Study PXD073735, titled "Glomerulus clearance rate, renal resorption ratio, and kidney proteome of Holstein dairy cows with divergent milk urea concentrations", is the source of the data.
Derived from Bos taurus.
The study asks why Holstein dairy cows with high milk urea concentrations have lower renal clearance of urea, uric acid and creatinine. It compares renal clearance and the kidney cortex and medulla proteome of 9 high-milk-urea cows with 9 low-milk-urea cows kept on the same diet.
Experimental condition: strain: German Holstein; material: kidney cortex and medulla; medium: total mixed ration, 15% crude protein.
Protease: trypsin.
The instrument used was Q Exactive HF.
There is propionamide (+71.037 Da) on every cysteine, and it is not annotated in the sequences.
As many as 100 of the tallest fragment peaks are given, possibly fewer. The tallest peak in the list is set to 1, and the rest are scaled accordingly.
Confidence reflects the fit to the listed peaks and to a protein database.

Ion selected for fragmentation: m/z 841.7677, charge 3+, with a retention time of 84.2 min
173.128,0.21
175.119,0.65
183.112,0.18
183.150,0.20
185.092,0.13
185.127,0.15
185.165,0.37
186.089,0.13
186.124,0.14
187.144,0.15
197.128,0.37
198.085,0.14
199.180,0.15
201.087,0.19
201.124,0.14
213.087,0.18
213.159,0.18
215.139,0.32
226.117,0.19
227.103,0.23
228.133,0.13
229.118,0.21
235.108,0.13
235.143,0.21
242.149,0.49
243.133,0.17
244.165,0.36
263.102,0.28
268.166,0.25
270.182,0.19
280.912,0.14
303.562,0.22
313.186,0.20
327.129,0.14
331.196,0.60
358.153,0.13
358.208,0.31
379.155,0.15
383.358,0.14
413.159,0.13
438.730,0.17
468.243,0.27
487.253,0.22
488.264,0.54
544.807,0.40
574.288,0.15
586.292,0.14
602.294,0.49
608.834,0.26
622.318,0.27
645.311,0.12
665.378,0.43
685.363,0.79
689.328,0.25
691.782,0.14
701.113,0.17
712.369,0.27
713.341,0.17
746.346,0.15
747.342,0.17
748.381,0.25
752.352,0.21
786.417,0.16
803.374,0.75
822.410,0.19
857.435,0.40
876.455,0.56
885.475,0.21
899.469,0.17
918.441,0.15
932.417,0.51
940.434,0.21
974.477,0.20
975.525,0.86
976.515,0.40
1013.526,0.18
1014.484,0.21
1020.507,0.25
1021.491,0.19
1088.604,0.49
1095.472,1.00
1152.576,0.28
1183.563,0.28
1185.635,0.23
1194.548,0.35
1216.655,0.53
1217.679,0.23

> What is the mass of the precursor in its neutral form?
2522.281 Da = 3 × (m/z − 1.00728).

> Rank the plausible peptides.
RLTYVDQVLQLVYEGGSPCPSK
Confidence: confident, 99%
Could also be: none

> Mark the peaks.
331.20  y3
602.29  y5
689.33  y6
746.35  y7
803.37  y8
932.42  y9
1095.47  y10
1194.55  y11
186.12  b3^2+
876.46  b7
438.73  b7^2+
975.53  b8
488.26  b8^2+
1088.60  b9
544.81  b9^2+
1216.66  b10
608.83  b10^2+
665.38  b11^2+
313.19  y3-H2O
645.31  y12-H2O^2+

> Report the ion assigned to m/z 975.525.
Peak m/z 975.525 -> b8: the first 8 residues (RLTYVDQV), charge 1+.

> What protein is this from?
Cation-independent mannose-6-phosphate receptor (IGF2R, P08169), residues 1589 to 1610.

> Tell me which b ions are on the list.
b3, b7, b8, b9, b10 and b11.

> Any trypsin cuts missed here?
After R1; 1 in total.